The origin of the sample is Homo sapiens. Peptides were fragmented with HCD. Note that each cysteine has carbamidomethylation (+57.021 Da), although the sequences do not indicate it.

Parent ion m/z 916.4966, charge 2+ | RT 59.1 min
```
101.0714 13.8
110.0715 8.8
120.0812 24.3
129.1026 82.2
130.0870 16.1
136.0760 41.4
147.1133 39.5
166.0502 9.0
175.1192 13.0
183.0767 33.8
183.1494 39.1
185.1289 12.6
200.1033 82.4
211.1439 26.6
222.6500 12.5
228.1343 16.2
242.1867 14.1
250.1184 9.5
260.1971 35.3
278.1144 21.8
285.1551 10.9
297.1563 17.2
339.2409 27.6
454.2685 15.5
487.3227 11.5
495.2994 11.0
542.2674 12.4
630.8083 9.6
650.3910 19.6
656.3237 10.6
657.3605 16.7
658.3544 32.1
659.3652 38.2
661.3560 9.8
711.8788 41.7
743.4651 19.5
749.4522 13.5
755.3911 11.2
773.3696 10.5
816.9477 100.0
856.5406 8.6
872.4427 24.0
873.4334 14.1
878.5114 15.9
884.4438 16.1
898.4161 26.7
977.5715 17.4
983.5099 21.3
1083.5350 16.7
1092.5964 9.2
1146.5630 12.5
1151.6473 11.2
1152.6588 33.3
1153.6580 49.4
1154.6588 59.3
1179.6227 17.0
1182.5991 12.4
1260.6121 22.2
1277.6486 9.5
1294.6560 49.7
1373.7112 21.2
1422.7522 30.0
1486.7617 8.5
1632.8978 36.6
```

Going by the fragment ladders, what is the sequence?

The 2+ precursor at m/z 916.4966 corresponds to a neutral mass of 1830.979 Da.

The y series is read from the C-terminus and starts from water plus a proton (19.018):
y1 147.1133: +128.0955 = K
y2 260.1971: +113.0838 = L/I
y4 487.3227: +227.1256 = a mass that would fit A + R, or L/I + N, or Q + V
y5 650.3910: +163.0683 = Y
y6 749.4522: +99.0612 = V
y8 977.5715: +228.1193 = a mass that would fit D + L/I, or E + V
y9 1092.5964: +115.0249 = D
y10 1179.6227: +87.0263 = S
y11 1294.6560: +115.0333 = D
y12 1422.7522: +128.0962 = K
y14 1632.8978: +210.1456 = a mass that would fit L/I + P
Gap between the last y ion and the whole peptide (MH+): 199.09 = a mass that would fit A + Q

From the N-terminus, the b series, with one proton (1.007) as its origin:
b2 200.1033: +199.0960 = a mass that would fit A + Q
b3 297.1563: +97.0530 = P
b(n) 1083.5350: +786.3787 = a stretch that the mass alone does not identify
b(n) 1182.5991: +99.0641 = V

Joining the ladders at b 297.1563 and y 1422.7522: 113.08 = L/I

So far the sequence reads <gap 199.0960>PLKDSD<gap 228.1193>VY<gap 227.1256>LK, with masses in place of the unread parts. Leu and Ile weigh the same, so both are written L.

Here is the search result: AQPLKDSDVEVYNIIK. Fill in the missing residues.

AQ weighs 199.096, for the gap of 199.0960.
VE weighs 228.111, for the gap of 228.1193.
NI weighs 227.127, for the gap of 227.1256.
The peptide's calculated mass is 1830.973 Da.

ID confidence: 0.99
Annotation: 816.9477 y14^2, 200.1033 b2, 129.1026 y1-H2O, 1294.6560 y11, 711.8788 y12^2, 136.0760 Imm-Y, 147.1133 y1, 183.1494 PL-CO internal, 1632.8978 y14, 260.1971 y2, 183.0767 b2-NH3, 1422.7522 y12, 339.2409 PLK internal, 211.1439 PL internal, 278.1144 YN internal, 650.3910 y5, 977.5715 y8, 297.1563 b3, 1179.6227 y10, 1083.5350 b10, 228.1343 NI internal, 130.0870 y1-NH3, 454.2685 PLKD internal, 242.1867 y2-H2O, 101.0714 Imm-Q, 749.4522 y6, 542.2674 b10^2, 1182.5991 b11, 487.3227 y4, 656.3237 PLKDSD internal, 250.1184 YN-CO internal, 1092.5964 y9